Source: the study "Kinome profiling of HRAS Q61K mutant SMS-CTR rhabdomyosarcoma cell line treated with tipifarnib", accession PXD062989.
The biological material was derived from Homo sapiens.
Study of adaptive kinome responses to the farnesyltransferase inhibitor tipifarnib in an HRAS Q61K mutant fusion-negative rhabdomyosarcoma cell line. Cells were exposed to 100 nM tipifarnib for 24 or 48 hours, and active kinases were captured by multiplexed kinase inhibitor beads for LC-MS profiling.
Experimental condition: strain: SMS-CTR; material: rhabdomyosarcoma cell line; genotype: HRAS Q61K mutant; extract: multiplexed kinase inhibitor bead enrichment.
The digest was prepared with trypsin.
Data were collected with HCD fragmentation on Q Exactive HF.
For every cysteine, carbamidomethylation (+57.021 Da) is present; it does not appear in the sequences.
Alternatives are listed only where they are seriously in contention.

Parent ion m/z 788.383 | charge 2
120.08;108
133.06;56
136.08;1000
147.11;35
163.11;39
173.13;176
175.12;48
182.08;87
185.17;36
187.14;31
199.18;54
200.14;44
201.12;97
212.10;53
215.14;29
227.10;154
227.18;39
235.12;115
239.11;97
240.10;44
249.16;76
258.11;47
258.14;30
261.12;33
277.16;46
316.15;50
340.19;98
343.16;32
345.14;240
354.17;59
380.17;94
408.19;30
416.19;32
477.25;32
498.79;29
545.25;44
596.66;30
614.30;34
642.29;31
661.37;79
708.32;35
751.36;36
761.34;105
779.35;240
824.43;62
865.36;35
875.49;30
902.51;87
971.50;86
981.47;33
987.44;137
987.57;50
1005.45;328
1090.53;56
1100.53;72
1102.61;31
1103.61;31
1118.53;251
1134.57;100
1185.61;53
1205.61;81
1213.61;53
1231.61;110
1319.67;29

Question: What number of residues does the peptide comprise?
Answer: A total of 12 residues.

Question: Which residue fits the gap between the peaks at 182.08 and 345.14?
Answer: Spacing 163.06 -> tyrosine (Y), residue mass 163.06.

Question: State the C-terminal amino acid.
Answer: Tyrosine (Y).

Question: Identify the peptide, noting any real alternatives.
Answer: HPYFYAPELLYY, probability 0.99

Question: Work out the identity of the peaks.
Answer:
136.08	imm(Y)
1005.45	b8
1118.53	b9
345.14	y2
779.35	b6
227.10	PE internal
987.44	b8-H2O
235.12	b2
1231.61	b10
120.08	imm(F)
761.34	b6-H2O
340.19	PEL internal
380.17	b3-H2O
182.08	y1
249.16	LY-CO internal
1100.53	b9-H2O
1090.53	a9
199.18	LL-CO internal
1213.61	b10-H2O
277.16	LY internal
545.25	b4
227.18	LL internal
751.36	a6
708.32	b5
261.12	PY internal
642.29	PYFYA internal
408.19	PYF internal

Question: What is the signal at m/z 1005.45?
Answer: That's b8 at m/z 1005.45, in other words the first 8 residues (HPYFYAPE), charge 1+.

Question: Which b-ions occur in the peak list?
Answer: b2, b4, b5, b6, b8, b9 and b10.

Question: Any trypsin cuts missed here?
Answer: The peptide contains none.

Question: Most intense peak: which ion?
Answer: m/z 136.08 is labelled imm(Y), which refers to the immonium ion of tyrosine.